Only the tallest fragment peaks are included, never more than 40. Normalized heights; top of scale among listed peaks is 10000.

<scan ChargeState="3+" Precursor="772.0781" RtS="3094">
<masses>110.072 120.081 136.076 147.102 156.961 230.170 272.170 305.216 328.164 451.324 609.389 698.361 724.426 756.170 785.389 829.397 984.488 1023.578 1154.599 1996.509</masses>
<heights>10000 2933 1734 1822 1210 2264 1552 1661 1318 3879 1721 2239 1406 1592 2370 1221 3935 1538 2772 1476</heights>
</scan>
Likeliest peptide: (+304.21)-FMDSAQVAHWLDGTK(+304.21), very high
Modifications: a TMTpro tag on the N-terminus and a TMTpro tag on K15
Chemical formula: C92[13C]14H162N22[15N]4O29S
Precursor mass error: +2.2 ppm
Explained intensity: 71%
Source protein: Band 4.1-like protein 5 (Epb41l5, Q8BGS1)
Protein positions: 88-102
Organism: Mus musculus
Identified fragments: 110.072 is immonium H; 120.081 is immonium F; 305.216 is tag ion; 451.324 is y1; 609.389 is y3; 698.361 is b3; 724.426 is y4; 785.389 is b4; 984.488 is b6; 1023.578 is y6; 1154.599 is b8

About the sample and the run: Sample organism: Mus musculus. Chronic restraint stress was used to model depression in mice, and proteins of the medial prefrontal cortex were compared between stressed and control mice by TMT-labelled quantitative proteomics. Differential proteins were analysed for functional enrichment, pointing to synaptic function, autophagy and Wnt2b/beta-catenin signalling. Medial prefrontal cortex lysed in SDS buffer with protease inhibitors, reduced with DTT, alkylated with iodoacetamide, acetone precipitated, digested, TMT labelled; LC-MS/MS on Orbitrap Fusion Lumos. Protease for the digest: trypsin. Note that the instrument was Orbitrap Fusion Lumos.